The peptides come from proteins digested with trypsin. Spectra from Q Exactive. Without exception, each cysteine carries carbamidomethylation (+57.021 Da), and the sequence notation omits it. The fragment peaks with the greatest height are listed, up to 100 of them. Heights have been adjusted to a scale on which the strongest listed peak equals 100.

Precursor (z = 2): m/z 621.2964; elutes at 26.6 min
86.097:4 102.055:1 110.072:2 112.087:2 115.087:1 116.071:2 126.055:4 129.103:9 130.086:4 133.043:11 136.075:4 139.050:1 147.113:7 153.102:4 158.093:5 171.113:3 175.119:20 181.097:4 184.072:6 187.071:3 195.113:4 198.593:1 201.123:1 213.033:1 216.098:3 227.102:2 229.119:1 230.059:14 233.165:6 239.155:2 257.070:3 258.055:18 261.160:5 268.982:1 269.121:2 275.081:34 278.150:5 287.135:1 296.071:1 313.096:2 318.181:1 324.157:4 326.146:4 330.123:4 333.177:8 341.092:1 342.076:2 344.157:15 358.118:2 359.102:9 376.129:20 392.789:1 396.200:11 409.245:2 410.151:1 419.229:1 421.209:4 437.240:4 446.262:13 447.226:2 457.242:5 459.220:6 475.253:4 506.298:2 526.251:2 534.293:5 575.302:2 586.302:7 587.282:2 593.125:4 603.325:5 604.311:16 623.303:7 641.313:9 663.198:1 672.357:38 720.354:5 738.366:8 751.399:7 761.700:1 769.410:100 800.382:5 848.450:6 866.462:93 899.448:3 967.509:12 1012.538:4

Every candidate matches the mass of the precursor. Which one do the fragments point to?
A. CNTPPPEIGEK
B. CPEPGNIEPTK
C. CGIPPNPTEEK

Option: A; peptide: CNTPPPEIGEK.

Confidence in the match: high, 99%
Peak assignments:
769.410 → y7
866.462 → y8
672.357 → y6
275.081 → b2
376.129 → b3
258.055 → b2-NH3
446.262 → y4
967.509 → y9
133.043 → a1
129.103 → y1-H2O
359.102 → b3-NH3
333.177 → y3
623.303 → internal-PPEIGE
751.399 → y7-H2O
147.113 → y1
848.450 → y8-H2O
534.293 → internal-PPPEI
86.097 → imm(L/I)
437.240 → internal-PPEI
421.209 → internal-PPPE
130.086 → y1-NH3
324.157 → internal-PPE
195.113 → internal-PP
475.253 → y9-H2O++
216.098 → internal-NT
187.071 → internal-GE
171.113 → internal-IG
257.070 → b2-H2O
358.118 → b3-H2O
575.302 → y5
227.102 → internal-PE
526.251 → internal-PEIGE
102.055 → imm(E)